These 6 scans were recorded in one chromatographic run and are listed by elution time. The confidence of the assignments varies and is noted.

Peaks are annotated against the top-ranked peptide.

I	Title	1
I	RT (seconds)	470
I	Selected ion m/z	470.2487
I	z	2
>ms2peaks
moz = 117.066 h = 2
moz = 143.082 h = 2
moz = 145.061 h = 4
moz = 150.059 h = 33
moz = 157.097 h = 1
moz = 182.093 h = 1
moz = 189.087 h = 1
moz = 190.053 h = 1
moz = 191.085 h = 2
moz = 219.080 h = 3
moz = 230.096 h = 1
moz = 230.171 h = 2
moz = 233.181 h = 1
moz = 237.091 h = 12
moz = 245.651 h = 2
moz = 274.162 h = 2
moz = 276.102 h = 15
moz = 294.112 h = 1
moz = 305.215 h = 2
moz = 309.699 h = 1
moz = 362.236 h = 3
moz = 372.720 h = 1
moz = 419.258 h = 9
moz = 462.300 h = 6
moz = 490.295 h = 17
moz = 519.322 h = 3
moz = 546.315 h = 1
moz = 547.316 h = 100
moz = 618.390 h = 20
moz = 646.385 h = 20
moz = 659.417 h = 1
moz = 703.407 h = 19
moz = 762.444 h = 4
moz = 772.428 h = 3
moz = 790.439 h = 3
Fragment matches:
b4: 547.32
y1: 150.06
a5: 618.39
b5: 646.39
b6: 703.41
b3: 490.30
y3-H2O: 276.10
y2: 237.09
b2: 419.26
a3: 462.30
internal GS: 145.06
a7: 762.44
b1: 362.24
a4: 519.32
b7: 790.44
y2-H2O: 219.08
b7-H2O: 772.43
internal GS-CO: 117.07
cleaved tag: 305.22
y3: 294.11
internal GV: 157.10
Best match: [TMTpro]-GGAGVGSM (confidence 99%)
Precursor mass error: +1.3 ppm; Protein's organism: Mus musculus

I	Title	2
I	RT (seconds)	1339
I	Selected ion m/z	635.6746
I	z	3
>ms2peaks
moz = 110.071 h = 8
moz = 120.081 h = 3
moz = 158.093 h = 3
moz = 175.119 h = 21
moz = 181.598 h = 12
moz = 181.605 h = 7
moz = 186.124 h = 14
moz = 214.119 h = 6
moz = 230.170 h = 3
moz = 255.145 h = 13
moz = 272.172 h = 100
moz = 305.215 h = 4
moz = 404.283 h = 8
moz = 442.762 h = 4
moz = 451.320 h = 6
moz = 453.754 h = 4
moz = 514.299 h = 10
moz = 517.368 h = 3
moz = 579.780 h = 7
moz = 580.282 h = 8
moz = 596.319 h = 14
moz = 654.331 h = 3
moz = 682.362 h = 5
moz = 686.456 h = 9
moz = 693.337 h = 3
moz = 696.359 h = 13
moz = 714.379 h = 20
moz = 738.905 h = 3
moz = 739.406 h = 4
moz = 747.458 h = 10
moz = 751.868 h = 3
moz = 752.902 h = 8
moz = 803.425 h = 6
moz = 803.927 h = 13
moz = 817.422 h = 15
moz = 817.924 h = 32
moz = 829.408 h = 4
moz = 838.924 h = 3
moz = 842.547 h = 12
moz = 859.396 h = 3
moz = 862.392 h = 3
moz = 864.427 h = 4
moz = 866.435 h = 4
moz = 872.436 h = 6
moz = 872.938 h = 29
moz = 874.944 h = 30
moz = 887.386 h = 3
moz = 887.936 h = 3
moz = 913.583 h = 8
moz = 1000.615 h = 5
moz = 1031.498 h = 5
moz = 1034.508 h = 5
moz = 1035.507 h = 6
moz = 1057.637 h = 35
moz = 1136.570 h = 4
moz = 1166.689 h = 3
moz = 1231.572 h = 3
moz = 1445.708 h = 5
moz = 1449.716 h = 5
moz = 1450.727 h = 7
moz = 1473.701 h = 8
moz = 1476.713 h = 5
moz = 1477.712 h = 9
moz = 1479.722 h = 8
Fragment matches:
y2: 272.17
y1: 175.12
y6: 714.38
b12 2+: 817.42
b8 2+: 596.32
y2-NH3: 255.15
b10 2+: 696.36
b4: 747.46
y4: 514.30
b11 2+: 752.90
H immonium: 110.07
y10 2+ M+1: 580.28
b1: 404.28
y10 2+: 579.78
cleaved tag: 305.22
b5 2+: 442.76
y1-NH3: 158.09
b2: 517.37
Best match: [TMTpro]-VLTEHVADAELEPR and a sodium ion in place of a proton (+21.982 Da), position not fixed by the fragments (confidence 90%)
Protein's organism: Mus musculus

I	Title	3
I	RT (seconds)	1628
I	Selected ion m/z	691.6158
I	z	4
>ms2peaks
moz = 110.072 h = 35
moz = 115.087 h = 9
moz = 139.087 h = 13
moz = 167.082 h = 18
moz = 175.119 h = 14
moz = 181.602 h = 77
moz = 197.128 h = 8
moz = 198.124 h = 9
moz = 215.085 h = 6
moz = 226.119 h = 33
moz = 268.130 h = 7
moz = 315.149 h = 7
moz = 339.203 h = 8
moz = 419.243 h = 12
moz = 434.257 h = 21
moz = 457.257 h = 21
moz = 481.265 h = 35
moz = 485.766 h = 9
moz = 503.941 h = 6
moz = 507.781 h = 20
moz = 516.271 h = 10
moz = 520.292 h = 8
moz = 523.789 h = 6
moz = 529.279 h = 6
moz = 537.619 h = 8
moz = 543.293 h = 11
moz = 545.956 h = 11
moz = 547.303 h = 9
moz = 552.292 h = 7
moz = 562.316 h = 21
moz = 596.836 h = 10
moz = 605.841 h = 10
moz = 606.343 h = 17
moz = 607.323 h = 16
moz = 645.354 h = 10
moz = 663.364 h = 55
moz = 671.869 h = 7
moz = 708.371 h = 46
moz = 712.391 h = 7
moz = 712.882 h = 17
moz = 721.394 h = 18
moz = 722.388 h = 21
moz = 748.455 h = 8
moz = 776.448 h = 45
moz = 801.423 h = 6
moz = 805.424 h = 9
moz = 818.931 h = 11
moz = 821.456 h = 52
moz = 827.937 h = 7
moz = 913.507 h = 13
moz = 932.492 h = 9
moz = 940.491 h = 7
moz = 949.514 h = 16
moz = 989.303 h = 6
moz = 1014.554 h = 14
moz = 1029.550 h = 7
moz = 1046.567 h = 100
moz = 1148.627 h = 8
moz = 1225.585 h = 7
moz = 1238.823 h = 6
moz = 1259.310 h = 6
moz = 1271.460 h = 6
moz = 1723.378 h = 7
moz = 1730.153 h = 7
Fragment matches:
y9: 1046.57
b3: 663.36
y7: 821.46
y6: 708.37
b4: 776.45
H immonium: 110.07
internal PQ: 226.12
b2: 562.32
b5 2+: 457.26
b1: 434.26
b6 2+: 507.78
y8: 949.51
y5: 607.32
y1: 175.12
b6: 1014.55
b5: 913.51
y3: 419.24
b3-H2O: 645.35
b8-H2O 2+: 596.84
b8 2+: 605.84
y8-NH3: 932.49
internal PQ-CO: 198.12
b7-H2O 2+: 547.30
a4: 748.46
internal PQL: 339.20
internal PV: 197.13
y4: 520.29
y9-NH3: 1029.55
y9 2+: 523.79
Best match: [TMTpro]-EQTLHTPVM[Oxidation]MQTPQLTSTIMR (confidence 45%); else [TMTpro]-EQTLHTPVMM[Oxidation]QTPQLTSTIMR (confidence 40%)
Localization is not certain.
Protein's organism: Mus musculus

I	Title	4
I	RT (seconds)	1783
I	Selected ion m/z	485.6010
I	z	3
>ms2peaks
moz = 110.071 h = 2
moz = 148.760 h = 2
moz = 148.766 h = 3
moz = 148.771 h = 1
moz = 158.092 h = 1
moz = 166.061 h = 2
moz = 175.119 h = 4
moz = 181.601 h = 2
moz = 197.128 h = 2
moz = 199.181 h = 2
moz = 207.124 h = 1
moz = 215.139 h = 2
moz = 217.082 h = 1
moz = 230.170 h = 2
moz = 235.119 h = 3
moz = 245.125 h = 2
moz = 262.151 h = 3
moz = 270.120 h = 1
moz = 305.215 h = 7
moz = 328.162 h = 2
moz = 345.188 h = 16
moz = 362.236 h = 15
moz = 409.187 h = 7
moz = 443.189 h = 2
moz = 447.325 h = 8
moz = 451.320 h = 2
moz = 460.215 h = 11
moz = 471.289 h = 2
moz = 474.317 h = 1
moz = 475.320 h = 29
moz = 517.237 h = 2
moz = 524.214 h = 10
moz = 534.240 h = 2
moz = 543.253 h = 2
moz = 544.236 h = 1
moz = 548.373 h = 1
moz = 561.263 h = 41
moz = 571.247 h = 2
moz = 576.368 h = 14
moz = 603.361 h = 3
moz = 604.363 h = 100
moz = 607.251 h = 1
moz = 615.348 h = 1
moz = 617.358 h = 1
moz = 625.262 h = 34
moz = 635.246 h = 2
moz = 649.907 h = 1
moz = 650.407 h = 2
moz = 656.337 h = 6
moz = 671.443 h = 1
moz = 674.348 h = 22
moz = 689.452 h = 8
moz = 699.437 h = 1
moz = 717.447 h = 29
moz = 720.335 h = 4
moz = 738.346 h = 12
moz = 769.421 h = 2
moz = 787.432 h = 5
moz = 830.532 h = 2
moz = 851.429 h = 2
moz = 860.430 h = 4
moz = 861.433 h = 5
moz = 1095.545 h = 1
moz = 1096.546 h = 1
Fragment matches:
b3: 604.36
y5-CH4SO: 561.26
y5: 625.26
b4: 717.45
b2: 475.32
y6-CH4SO: 674.35
y3-CH4SO: 345.19
b1: 362.24
a3: 576.37
y6: 738.35
y4-CH4SO: 460.22
y4: 524.21
a4: 689.45
a2: 447.33
y3: 409.19
cleaved tag: 305.22
y7-CH4SO: 787.43
y1: 175.12
y6-H2O: 720.34
y2: 262.15
y2-NH3: 245.13
internal LT: 215.14
internal LT-H2O: 197.13
b5: 830.53
y7: 851.43
b4-H2O: 699.44
y1-NH3: 158.09
y5-H2O: 607.25
internal TD: 217.08
Best match: [TMTpro]-GLEILTDM[Oxidation]SR (confidence 99%)
Precursor mass error: +2.8 ppm; Protein's organism: Mus musculus

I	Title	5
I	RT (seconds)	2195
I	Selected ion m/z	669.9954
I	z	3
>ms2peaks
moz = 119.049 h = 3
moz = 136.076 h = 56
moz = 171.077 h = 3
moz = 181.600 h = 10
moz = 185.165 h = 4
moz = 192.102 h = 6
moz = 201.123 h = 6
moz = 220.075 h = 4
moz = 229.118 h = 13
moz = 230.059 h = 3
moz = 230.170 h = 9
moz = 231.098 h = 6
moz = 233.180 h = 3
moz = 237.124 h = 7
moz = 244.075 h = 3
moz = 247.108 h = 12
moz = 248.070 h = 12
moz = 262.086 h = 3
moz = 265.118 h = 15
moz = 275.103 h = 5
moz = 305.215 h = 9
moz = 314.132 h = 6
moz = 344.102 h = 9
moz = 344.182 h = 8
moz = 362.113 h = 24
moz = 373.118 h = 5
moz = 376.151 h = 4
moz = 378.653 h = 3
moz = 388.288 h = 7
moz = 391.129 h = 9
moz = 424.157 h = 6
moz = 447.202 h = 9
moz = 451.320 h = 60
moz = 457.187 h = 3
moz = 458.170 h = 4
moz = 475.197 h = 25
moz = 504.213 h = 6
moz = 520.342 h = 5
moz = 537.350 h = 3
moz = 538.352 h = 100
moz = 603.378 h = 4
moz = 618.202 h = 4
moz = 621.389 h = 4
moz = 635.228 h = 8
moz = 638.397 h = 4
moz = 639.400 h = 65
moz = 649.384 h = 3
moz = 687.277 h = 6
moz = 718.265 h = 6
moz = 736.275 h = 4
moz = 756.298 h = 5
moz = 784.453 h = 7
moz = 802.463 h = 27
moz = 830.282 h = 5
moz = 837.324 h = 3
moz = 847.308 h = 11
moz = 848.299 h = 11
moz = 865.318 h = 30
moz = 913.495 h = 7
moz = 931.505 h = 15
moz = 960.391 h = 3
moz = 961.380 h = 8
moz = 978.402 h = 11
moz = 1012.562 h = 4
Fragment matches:
y2: 538.35
y3: 639.40
y1: 451.32
Y immonium: 136.08
b7: 865.32
y4: 802.46
b4: 475.20
b3: 362.11
internal YT: 265.12
y5: 931.51
internal VE: 229.12
b2: 248.07
internal YT-H2O: 247.11
b8: 978.40
b7-NH3: 848.30
b7-H2O: 847.31
cleaved tag: 305.22
internal C[Carbamidomethyl]TE: 391.13
b3-H2O: 344.10
a4: 447.20
internal TEI: 344.18
b8-NH3: 961.38
b5: 635.23
internal YT-CO: 237.12
y5-H2O: 913.50
y4-H2O: 784.45
internal LC[Carbamidomethyl]TE: 504.21
internal TE: 231.10
internal VE-CO: 201.12
b6-H2O: 718.27
y2-H2O: 520.34
internal C[Carbamidomethyl]TE-H2O: 373.12
b5-NH3: 618.20
b6: 736.28
y3-H2O: 621.39
a2: 220.08
b4-NH3: 458.17
y6-H2O: 1012.56
a7: 837.32
b8-H2O: 960.39
internal C[Carbamidomethyl]T: 262.09
b4-H2O: 457.19
internal C[Carbamidomethyl]T-H2O: 244.08
b2-H2O: 230.06
Best match: C[Carbamidomethyl]SNLC[Carbamidomethyl]TEIVEYTSK[TMTpro] (confidence 99%)
Precursor mass error: +1.5 ppm; Protein's organism: Mus musculus

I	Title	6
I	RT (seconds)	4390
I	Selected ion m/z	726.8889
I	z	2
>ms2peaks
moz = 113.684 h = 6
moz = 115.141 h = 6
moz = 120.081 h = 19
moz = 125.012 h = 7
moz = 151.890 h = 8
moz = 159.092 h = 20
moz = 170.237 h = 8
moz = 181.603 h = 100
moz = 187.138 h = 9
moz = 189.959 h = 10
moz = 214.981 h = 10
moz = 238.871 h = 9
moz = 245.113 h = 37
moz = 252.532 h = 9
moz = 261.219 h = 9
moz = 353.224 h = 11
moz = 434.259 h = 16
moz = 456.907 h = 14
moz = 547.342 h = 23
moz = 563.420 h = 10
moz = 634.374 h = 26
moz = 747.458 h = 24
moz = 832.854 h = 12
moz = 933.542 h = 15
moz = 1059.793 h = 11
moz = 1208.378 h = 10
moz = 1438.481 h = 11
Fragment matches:
y2: 245.11
b3: 634.37
b4: 747.46
b2: 547.34
W immonium: 159.09
F immonium: 120.08
b1: 434.26
b5: 933.54
Best match: [TMTpro]-EISLWFQPE (confidence 99%)
Precursor mass error: +0.8 ppm; Protein's organism: Mus musculus

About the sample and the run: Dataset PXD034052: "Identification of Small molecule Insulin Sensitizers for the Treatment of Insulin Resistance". Organism(s): Mus musculus. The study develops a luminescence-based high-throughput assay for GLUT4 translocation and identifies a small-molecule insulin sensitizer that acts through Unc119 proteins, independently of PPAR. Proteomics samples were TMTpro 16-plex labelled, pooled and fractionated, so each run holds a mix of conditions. Experimental condition: multiplex: pooled TMTpro-16plex channels of mixed experimental conditions. The digestion used trypsin. Acquired on Orbitrap Eclipse with HCD.